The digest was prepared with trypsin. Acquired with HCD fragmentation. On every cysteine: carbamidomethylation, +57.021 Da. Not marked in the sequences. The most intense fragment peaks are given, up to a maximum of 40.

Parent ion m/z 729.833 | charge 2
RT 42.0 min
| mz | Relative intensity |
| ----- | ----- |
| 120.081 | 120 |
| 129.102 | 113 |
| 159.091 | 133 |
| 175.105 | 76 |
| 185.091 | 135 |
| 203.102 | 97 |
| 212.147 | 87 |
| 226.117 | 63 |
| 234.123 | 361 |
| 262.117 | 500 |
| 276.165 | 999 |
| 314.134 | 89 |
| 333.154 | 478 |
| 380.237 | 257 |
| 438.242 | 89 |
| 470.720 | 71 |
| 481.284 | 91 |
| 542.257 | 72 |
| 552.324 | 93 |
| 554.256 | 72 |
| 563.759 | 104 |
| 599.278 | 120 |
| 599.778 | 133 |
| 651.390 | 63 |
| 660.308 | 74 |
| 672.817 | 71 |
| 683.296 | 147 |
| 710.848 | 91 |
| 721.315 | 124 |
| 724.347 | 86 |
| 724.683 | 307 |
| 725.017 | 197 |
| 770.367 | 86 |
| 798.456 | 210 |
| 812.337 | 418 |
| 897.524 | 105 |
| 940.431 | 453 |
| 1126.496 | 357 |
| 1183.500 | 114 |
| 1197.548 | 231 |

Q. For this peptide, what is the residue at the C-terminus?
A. R, arginine.

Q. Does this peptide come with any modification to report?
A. The answer is no.

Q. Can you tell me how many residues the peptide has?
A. Number of residues: 11.

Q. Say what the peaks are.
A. 276.165 [y2 +TR] | 554.256 [y4 +YD] | 683.296 [y5 +E] | 812.337 [y6 +E] | 940.431 [y7 +K] | 470.720 [y7++] | 563.759 [y8++ +W] | 1197.548 [y9 +A] | 599.278 [y9++] | 672.817 [y10++ +F] | 262.117 [b2 +NF] | 333.154 [b3 +A] | 1183.500 [b9] | 234.123 [a2] | 721.315 [precursor-NH3++] | 120.081 [imm F] | 159.091 [imm W] | 599.778 [y9++ isotope]

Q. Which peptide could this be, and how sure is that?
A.
1) NFAWKEEYDTR | almost certain, 99%